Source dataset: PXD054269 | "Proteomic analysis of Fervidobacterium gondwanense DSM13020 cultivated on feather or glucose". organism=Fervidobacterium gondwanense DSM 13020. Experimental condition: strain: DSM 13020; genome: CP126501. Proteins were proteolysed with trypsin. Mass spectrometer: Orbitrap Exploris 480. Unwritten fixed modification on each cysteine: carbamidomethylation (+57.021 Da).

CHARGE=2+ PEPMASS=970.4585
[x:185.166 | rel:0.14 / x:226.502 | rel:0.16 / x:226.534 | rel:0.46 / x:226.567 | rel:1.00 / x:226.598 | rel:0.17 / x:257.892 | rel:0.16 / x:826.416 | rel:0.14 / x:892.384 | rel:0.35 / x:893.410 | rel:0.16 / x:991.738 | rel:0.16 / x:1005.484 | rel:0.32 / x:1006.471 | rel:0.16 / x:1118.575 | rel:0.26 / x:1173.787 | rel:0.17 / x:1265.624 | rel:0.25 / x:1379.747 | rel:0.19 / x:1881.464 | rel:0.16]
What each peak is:
892.38 y8
1005.48 y9
1118.58 y10
1265.62 y11
Candidate peptides:
#1 SSEEELFIIMNTANDAR [90%]
Modifications: none
Chemical formula: C81H130N22O31S
Bond coverage: 4 of 16
Protein match: Alpha-amylase (SAMN02745226_00350, A0A1M7RZ59)
Residues: 470-486
Order taken from the database: S1-L6, M10-R17